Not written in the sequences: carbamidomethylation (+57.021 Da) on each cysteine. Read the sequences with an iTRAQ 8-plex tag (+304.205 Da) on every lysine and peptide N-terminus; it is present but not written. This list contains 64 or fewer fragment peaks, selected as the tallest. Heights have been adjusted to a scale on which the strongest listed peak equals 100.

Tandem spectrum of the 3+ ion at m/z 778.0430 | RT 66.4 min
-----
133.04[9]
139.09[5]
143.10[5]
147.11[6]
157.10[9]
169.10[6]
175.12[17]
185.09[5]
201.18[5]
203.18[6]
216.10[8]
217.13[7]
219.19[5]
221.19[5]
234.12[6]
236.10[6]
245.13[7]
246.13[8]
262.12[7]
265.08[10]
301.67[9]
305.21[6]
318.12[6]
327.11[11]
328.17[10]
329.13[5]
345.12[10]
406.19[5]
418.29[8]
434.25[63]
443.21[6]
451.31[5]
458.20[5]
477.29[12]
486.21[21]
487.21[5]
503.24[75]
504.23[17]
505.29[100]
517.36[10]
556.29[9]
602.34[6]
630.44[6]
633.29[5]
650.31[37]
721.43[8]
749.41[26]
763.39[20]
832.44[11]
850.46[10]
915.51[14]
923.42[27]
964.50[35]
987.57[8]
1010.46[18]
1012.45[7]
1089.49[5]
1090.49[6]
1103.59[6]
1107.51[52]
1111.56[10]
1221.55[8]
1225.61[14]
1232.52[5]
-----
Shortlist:
* EAPFTNFNPSCLFPACR [99%]
PTMs: only the fixed ones | Precursor error: -0.5 ppm | Explained intensity: 77% | Bonds covered: 15 of 16 | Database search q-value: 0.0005 | Precursor neutral mass: 2331.107 Da | Stretches of unproven order: A15-C16
Matched peaks:
-----
133.04[9] (Imm-C(cam))
139.09[5] (unknown)
143.10[5] (unknown)
147.11[6] (unknown)
157.10[9] (int. PS-CO)
169.10[6] (int. AP)
175.12[17] (y1)
185.09[5] (int. PS)
201.18[5] (unknown)
203.18[6] (unknown)
216.10[8] (int. TN)
217.13[7] (int. PF-CO)
219.19[5] (unknown)
221.19[5] (unknown)
234.12[6] (int. NF-CO)
236.10[6] (unknown)
245.13[7] (int. PF)
246.13[8] (unknown)
262.12[7] (int. NF)
265.08[10] (unknown)
301.67[9] (unknown)
305.21[6] (unknown)
318.12[6] (y2-NH3)
327.11[11] (int. PSC-H2O)
328.17[10] (unknown)
329.13[5] (int. PAC)
345.12[10] (int. PSC)
406.19[5] (y3)
418.29[8] (unknown)
434.25[63] (b1)
443.21[6] (unknown)
451.31[5] (unknown)
458.20[5] (unknown)
477.29[12] (a2)
486.21[21] (y4-NH3)
487.21[5] (unknown)
503.24[75] (y4)
504.23[17] (unknown)
505.29[100] (b2)
517.36[10] (unknown)
556.29[9] (unknown)
602.34[6] (b3)
630.44[6] (unknown)
633.29[5] (y5-NH3)
650.31[37] (y5)
721.43[8] (unknown)
749.41[26] (b4)
763.39[20] (y6)
832.44[11] (b5-H2O)
850.46[10] (b5)
915.51[14] (unknown)
923.42[27] (y7)
964.50[35] (b6)
987.57[8] (unknown)
1010.46[18] (y8)
1012.45[7] (unknown)
1089.49[5] (y9-H2O)
1090.49[6] (y9-NH3)
1103.59[6] (unknown)
1107.51[52] (y9)
1111.56[10] (b7)
1221.55[8] (y10)
1225.61[14] (b8)
1232.52[5] (unknown)
-----

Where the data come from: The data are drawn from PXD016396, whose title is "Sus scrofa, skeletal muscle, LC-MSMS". The origin of the sample is Sus scrofa domesticus. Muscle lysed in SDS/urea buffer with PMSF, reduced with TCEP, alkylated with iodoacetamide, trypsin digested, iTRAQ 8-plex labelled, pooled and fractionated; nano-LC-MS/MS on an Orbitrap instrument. Recorded for this sample: run type: fraction series; strain: Duroc x Landrace x Large White crossbred; material: longissimus dorsi skeletal muscle; multiplexed diets: control (1.31% lysine), lysine deficiency (0.83% lysine), lysine rescue, pooled reference; fraction: 14. The proteins underwent trypsin digestion. Spectra from Orbitrap Fusion, fragmentation method HCD.